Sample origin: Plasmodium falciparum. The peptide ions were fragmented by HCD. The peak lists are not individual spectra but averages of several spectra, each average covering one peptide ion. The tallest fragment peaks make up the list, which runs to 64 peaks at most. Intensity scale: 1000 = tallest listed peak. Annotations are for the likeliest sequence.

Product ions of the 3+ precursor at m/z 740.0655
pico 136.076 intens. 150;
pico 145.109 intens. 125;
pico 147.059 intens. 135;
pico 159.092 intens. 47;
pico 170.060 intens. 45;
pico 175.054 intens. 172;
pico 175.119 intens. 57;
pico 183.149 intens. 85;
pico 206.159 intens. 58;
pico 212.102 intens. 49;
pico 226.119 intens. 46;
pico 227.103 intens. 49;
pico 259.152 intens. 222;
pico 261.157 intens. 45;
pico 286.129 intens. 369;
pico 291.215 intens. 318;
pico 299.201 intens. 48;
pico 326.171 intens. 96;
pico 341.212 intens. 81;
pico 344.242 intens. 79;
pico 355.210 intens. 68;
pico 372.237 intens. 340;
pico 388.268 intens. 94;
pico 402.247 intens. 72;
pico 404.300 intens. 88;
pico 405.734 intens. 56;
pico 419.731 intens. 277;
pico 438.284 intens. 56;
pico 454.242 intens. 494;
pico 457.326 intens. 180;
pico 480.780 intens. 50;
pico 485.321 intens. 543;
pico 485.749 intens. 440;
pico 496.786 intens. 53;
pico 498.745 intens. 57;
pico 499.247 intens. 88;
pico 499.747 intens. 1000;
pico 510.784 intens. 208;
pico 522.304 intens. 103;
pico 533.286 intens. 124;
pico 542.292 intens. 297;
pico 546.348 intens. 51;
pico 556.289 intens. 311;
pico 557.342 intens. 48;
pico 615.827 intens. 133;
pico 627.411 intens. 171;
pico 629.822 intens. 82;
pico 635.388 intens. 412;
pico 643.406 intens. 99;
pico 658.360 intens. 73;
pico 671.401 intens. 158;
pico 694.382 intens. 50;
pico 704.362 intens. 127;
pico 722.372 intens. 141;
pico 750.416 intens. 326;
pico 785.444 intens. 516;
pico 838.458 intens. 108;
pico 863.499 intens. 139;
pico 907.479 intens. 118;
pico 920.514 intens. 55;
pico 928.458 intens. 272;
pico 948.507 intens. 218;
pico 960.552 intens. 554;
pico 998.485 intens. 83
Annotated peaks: b_5²⁺ (499.747), y_8 (960.552), y_5 (635.388), y_6 (750.416), b_6²⁺ (556.289), b_4²⁺ (419.731), imm(Y) (136.076), y_7 (863.499), intact tag (145.109), b_4 (838.458), y_4 (522.304), PID internal (326.171), b_5 (998.485), b_7²⁺ (629.822), b_3²⁺ (355.210), y_1 (175.119), b_2 (546.348), y_8²⁺ (480.780)
Plausible peptides:
  [+144.1021]-EK[+144.1021]YEC[+57.0215]LFPIDLSFLR (secure)
Modifications: an iTRAQ 4-plex tag on the N-terminus, an iTRAQ 4-plex tag on K2 and carbamidomethylation on C5
Chemical formula: C98[13C]6H160N22[15N]2O27S
Monoisotopic mass: 2217.1747 Da
Bonds covered: 11 of 14